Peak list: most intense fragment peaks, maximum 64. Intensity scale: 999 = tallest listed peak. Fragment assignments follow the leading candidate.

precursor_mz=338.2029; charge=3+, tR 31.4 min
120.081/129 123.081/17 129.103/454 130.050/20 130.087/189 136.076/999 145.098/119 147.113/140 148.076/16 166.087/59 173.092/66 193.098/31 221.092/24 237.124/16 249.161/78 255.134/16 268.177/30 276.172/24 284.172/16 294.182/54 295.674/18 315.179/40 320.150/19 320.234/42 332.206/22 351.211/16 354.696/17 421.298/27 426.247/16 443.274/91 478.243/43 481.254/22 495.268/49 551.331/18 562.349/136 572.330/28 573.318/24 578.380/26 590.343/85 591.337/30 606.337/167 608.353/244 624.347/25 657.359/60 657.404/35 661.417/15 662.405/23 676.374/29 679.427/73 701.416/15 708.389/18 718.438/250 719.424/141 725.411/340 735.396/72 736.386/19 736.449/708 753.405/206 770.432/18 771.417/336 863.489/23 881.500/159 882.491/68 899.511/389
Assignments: {"147.113": "y(1) +K", "294.182": "y(2) +F", "578.380": "y(4) +RK", "679.427": "y(5) +T", "736.449": "y(6) +G", "899.511": "y(7) +Y", "719.424": "b(6)", "129.103": "y(1)-H2O", "130.087": "y(1)-NH3", "276.172": "y(2)-H2O", "661.417": "y(5)-H2O", "662.405": "y(5)-NH3", "718.438": "y(6)-H2O", "881.500": "y(7)-H2O", "882.491": "y(7)-NH3", "573.318": "b(5)-H2O", "701.416": "b(6)-H2O", "351.211": "b(6)-H2O²⁺", "249.161": "a(2)", "193.098": "internal YG-CO", "221.092": "internal YG", "315.179": "internal GTR", "443.274": "internal GTRK", "478.243": "internal YGTR", "120.081": "imm F", "136.076": "imm Y"}
Possible sequences:
  IYGTRKFK	99%
Formula: C48H77N13O11
Calculated monoisotopic mass: 1011.5866 Da
Explained intensity: 63%
Bonds covered: 6 of 7
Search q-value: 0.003
Order not shown by the fragments: R5-K6

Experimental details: Sample from Homo sapiens. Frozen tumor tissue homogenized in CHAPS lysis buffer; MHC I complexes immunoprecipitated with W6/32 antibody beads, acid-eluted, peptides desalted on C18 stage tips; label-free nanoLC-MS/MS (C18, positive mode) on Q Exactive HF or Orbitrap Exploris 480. Conditions of this sample: material: lung tumor tissue; clinical group: non-small cell lung carcinoma; extract: MHC class I immunoprecipitation (W6/32), eluted peptides. Enzyme: none (no digestion step).